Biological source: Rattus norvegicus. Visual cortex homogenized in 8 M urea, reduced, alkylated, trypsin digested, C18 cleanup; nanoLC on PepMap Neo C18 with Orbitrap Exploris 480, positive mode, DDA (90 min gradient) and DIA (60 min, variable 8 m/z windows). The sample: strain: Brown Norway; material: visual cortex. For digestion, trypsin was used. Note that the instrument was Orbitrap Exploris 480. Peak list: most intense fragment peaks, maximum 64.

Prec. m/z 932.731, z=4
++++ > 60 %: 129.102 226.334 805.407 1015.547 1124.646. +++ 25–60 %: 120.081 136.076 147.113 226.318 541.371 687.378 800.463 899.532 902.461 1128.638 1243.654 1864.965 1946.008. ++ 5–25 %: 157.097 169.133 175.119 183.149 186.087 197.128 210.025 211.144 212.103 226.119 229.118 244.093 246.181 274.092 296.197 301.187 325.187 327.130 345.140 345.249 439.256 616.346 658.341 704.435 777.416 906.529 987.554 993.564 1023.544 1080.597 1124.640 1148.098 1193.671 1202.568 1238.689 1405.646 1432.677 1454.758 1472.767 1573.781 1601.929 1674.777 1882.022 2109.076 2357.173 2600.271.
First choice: KLGTEEFPLIDQTFYPNHKEM(ox)LSSTTYPVVVK
Certainty: 99%
Monoisotopic mass: 3726.8855 Da; Bonds covered: 19 of 31; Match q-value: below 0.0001; From protein: Synapsin-1 (Syn1, P09951); Protein's organism: Rattus norvegicus; Residues whose order the peaks leave open: K1-E6, P16-M21, P28-V29
Labelled peaks: 120.081 [immonium F], 129.102 [y1-H2O], 136.076 [immonium Y], 147.113 [y1], 169.133 [PV-CO internal], 183.149 [PL-CO internal], 197.128 [PV internal], 211.144 [PL internal], 212.103 [PN internal], 229.118 [ID internal], 244.093 [DQ internal], 246.181 [y2], 296.197 [PVV internal], 327.130 [DQT-H2O internal], 345.140 [DQT internal], 345.249 [y3], 439.256 [PLID internal], 541.371 [y5], 658.341 [b6], 704.435 [y6], 777.416 [a7], 805.407 [b7], 902.461 [b8], 906.529 [y8], 987.554 [a9], 993.564 [y9], 1015.547 [b9], 1080.597 [y10], 1128.638 [b10], 1193.671 [y11], 1243.654 [b11], 1454.758 [b13-H2O], 1472.767 [b13], 1946.008 [y17], 2109.076 [y18], 2357.173 [y20], 2600.271 [y22]
Further peaks fit a co-eluting peptide: NASNTEKLTDQVMQNPQVLAALQER (3+), giving 175.119 [y1], 186.087 [b2], 616.346 [y5], 687.378 [y6], 800.463 [y7], 899.532 [y8], 1124.640 [y10], 1202.568 [b11], 1238.689 [y11], 1432.677 [b13], 1674.777 [b15]